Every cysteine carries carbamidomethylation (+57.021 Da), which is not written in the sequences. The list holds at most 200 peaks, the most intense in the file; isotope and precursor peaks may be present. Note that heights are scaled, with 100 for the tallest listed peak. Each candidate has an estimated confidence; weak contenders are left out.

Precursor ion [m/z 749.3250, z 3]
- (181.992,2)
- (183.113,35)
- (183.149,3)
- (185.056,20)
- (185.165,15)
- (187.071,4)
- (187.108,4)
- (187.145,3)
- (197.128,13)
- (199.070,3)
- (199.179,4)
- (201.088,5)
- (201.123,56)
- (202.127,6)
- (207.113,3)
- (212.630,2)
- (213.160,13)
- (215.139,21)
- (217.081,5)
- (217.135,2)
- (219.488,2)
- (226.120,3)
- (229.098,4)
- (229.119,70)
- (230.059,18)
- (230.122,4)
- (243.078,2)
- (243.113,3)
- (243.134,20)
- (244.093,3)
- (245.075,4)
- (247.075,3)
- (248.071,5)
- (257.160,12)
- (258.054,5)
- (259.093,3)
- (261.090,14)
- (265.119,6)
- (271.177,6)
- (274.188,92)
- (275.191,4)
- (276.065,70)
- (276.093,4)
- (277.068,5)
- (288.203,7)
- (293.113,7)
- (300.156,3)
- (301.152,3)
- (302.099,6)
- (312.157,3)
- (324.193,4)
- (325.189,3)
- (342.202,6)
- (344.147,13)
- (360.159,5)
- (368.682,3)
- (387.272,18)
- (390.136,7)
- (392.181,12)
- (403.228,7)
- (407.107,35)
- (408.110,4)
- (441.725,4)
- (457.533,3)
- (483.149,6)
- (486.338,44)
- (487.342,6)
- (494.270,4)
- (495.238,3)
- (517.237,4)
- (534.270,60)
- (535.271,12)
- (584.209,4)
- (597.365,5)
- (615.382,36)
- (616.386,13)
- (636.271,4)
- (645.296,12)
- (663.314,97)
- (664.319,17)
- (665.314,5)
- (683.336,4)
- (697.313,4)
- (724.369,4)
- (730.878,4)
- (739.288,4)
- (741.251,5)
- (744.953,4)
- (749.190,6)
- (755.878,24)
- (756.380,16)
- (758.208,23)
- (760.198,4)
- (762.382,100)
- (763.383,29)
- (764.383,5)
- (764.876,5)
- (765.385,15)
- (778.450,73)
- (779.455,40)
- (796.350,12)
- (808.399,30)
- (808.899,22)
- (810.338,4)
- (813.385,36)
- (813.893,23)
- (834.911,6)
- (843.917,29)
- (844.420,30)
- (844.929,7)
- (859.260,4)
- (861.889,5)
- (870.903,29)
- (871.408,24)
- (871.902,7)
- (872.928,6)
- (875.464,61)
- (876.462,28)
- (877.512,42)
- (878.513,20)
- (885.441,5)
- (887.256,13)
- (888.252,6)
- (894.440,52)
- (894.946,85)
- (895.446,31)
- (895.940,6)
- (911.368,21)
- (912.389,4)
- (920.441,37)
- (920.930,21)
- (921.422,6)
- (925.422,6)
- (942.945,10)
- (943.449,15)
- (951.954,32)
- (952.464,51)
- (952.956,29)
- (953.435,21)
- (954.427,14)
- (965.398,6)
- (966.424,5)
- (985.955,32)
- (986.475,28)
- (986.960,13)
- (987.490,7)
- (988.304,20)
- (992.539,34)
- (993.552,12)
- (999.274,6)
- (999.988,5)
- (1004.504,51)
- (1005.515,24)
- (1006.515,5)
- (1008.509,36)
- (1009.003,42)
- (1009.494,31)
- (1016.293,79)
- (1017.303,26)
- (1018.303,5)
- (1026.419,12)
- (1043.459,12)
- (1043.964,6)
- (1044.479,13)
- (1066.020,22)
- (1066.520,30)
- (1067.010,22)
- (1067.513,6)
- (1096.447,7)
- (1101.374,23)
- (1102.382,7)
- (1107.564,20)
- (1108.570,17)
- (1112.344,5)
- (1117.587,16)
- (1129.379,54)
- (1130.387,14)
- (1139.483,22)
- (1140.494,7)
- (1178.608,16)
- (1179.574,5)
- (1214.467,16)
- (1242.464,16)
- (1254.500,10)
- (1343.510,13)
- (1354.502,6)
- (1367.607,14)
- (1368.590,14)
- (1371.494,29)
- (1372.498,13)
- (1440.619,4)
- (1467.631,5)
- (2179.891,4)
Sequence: CDMVDDEELLELVEMEVR, carrying a sodium ion in place of a proton (+21.982 Da) at an undetermined site (0.90)
Precursor neutral mass: 2244.953 Da
Peak labels: y2+ (274.188), y3+ (403.228), y4+ (534.270), y5+ (663.314), y6+ (762.382), y7+ (875.464), y8+ (1004.504), y9+ (1117.587), y12++ (755.878), y13++ (813.385), y14++ (870.903), y15++ (920.441), y16++ (985.955), y17++ (1043.459), b2+ (276.065), b3+ (407.107), b7+ (887.256), b8+ (1016.293), b9+ (1129.379), b10+ (1242.464), b11+ (1371.494), y2-NH3+ (257.160), y4-NH3+ (517.237), y5-H2O+ (645.296), y8-NH3+ (987.490), y14-H2O++ (861.889), b2-H2O+ (258.054), a2+ (248.071), a7+ (859.260), a8+ (988.304), a10+ (1214.467), a11+ (1343.510), internal-LV-CO (185.165), internal-VE-CO (201.123), internal-LV (213.160), internal-EL-CO (215.139), internal-VE (229.119), internal-EM-H2O (243.078), internal-EL (243.134), internal-DM (247.075), internal-EM (261.090), internal-ELV-H2O (324.193), internal-ELV (342.202), internal-VEM (360.159), internal-EME (390.136), internal-VE-CO isotope (202.127), internal-VE isotope (230.122), y2+ isotope (275.191), b2+ isotope (277.068), b3+ isotope (408.110), y4+ isotope (535.271), y5+ isotope (664.319), y12++ isotope (756.380), y6+ isotope (763.383), y6+ 2nd isotope (764.383), y13++ isotope (813.893), y14++ isotope (871.408), y14++ 2nd isotope (871.902), y7+ isotope (876.462), b7+ isotope (888.252), y8+ isotope (1005.515), y8+ 2nd isotope (1006.515), b8+ isotope (1017.303), b8+ 2nd isotope (1018.303), y17++ isotope (1043.964), b9+ isotope (1130.387), b11+ isotope (1372.498)

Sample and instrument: Proteomics of empty E. coli prey bdelloplasts left after predation by a Bdellovibrio bacteriovorus mutant lacking the MIDAS adhesin gene bd0875. The aim was to show that predator proteins secreted during failed invasion remain in the dead prey. A single enriched sample was analysed. Recorded for this sample: organism: Escherichia coli prey with Bdellovibrio bacteriovorus predator; strain: B. bacteriovorus HD100 Δbd0875 on E. coli S17-1; material: empty bdelloplasts enriched by Percoll gradient; genotype: predator deletion of bd0875 (MIDAS adhesin). The peptides result from digestion with trypsin. Note that the data were acquired on Q Exactive with HCD fragmentation.